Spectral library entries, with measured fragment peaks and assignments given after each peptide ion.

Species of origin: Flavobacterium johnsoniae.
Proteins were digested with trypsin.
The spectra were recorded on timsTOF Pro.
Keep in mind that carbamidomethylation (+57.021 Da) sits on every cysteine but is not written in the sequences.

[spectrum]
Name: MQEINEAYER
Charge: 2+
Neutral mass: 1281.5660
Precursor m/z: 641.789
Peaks
> 243.074, Intensität 11.5
> 258.100, Intensität 7.5
> 260.106, Intensität 24.1 b(2)
> 265.126, Intensität 14.5
> 304.161, Intensität 15.6 y(2)
> 373.121, Intensität 17.2
> 389.143, Intensität 43.7 b(3)
> 400.239, Intensität 5.1
> 447.716, Intensität 14.7 y(7)++
> 455.219, Intensität 15.0
> 467.220, Intensität 7.8 y(3)
> 479.215, Intensität 20.6
> 502.231, Intensität 3.8 b(4)
> 506.221, Intensität 14.7
> 524.278, Intensität 14.7
> 538.268, Intensität 17.2 y(4)
> 539.257, Intensität 9.9
> 596.219, Intensität 12.9
> 599.247, Intensität 5.9 b(5)-NH3
> 609.266, Intensität 18.5
> 614.225, Intensität 19.8
> 614.256, Intensität 7.8
> 626.272, Intensität 15.6
> 633.776, Intensität 18.5
> 649.294, Intensität 8.3 y(5)-H2O
> 667.300, Intensität 12.9 y(5)
> 668.306, Intensität 22.5
> 674.469, Intensität 13.1
> 746.379, Intensität 9.1
> 747.318, Intensität 12.6
> 781.344, Intensität 70.0 y(6)
> 781.389, Intensität 7.2
> 782.305, Intensität 10.5
> 840.340, Intensität 13.4
> 873.477, Intensität 7.5
> 894.427, Intensität 50.7 y(7)
> 915.410, Intensität 6.4
> 935.299, Intensität 7.0
> 964.424, Intensität 7.8
> 972.407, Intensität 8.3
> 972.506, Intensität 15.8
> 980.438, Intensität 8.3
> 1011.435, Intensität 9.6
> 1023.478, Intensität 100.0 y(8)
> 1025.464, Intensität 17.4
> 1117.493, Intensität 9.1
> 1152.526, Intensität 7.8
> 1153.531, Intensität 11.3
> 1283.651, Intensität 64.1
Confidence in the match: confident, 99%